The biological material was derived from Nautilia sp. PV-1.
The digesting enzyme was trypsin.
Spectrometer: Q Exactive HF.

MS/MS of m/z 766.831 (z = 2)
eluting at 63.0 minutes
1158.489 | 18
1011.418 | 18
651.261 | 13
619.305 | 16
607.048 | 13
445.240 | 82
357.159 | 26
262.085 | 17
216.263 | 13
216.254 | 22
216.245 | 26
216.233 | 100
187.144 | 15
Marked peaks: 445.240 -> y5, 619.305 -> y7, 1011.418 -> y10, 1158.489 -> y11, 651.261 -> y12-17^2+, 357.159 -> b3-18, 187.144 -> a2, 262.085 -> int(TC[Carbamidomethyl])
Suggested sequence: ITC[Carbamidomethyl]FNMM[Oxidation]SSPGSGK (confidence 0.45) / ITC[Carbamidomethyl]FNM[Oxidation]MSSPGSGK (confidence 0.45)
Too few site-determining ions to place the modification firmly.
Neutral mass: 1531.647 Da